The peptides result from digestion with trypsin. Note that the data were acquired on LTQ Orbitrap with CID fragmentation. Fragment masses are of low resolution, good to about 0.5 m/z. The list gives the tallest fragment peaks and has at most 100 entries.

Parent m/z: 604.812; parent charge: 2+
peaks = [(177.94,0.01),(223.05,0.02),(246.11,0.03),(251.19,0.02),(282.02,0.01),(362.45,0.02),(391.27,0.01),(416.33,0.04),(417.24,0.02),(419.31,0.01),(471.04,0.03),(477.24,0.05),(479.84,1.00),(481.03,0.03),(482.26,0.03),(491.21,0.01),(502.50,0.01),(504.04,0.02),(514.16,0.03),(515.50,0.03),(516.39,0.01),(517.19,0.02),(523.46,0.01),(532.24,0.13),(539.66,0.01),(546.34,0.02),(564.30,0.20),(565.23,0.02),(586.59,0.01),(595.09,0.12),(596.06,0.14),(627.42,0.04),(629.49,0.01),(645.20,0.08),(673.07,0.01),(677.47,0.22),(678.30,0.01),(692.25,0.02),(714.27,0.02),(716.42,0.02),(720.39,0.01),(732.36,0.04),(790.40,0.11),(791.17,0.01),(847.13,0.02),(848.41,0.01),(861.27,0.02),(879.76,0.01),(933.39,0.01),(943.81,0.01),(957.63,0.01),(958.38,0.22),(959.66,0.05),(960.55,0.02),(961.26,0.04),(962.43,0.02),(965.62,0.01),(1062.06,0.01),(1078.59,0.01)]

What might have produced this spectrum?
YSPALLSDQSK
Est. probability: 99%

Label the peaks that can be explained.
223.05	a2
251.19	b2
477.24	y4
479.84	y9 2+
514.16	b5-H2O
532.24	b5
564.30	y5
565.23	y5 iso1
596.06	precursor-H2O 2+
627.42	b6-H2O
645.20	b6
677.47	y6
678.30	y6 iso1
732.36	b7
790.40	y7
958.38	y9 or b9-NH3

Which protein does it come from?
Cellulosome-anchoring protein (ancA_4, A0A136WF80, Anaerotignum neopropionicum), residues 812 to 822.

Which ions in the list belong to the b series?
b2, b5, b6 and b7.